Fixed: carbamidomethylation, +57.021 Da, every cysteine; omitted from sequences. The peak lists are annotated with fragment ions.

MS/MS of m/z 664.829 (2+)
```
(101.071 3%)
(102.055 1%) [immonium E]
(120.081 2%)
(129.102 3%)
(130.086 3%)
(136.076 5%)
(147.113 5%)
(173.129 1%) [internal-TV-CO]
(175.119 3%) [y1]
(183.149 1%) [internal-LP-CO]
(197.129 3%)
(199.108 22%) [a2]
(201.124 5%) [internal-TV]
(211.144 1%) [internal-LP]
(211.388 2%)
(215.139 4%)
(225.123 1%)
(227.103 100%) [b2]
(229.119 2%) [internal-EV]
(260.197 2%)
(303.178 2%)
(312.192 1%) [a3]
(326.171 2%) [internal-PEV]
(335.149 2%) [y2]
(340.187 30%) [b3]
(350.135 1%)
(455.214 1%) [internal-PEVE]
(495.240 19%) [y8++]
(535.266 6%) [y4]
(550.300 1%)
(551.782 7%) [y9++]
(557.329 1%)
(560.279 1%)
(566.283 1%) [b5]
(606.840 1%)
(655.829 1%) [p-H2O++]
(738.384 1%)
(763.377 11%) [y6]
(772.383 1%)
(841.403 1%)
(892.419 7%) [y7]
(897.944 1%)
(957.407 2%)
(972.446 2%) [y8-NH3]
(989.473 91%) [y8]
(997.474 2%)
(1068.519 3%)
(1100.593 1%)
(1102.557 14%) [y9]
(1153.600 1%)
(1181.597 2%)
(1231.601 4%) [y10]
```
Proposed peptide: PELPEVETVCR (99%)
Calculated mass: 1327.6442 Da; Share of listed intensity explained: 86%; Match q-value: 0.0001; Protein match: Formamidopyrimidine-DNA glycosylase (mutM, P74290); Residues: 2-12; Precursor neutral mass: 1327.643 Da

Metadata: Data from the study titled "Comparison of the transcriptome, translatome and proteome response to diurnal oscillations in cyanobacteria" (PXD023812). The biological source of the sample is Synechocystis sp. PCC 6803 substr. GT-I. Bead-beating lysis in 8 M urea/TEAB, DTT/CAA reduction-alkylation, Lys-C then trypsin digestion, C18 Sep-Pak cleanup; nanoLC on 50 cm C18 column, 90 min gradient, Q Exactive HF data-dependent Top 8 acquisition. Experimental condition: strain: PCC 6803 substrain GT-I; material: cells; medium: BG-11; setting: turbidostat photobioreactor, artificial day-night light regime, 7% CO2. Digestion was done with trypsin. The fragmentation method was HCD, and the measurements were made on Q Exactive HF.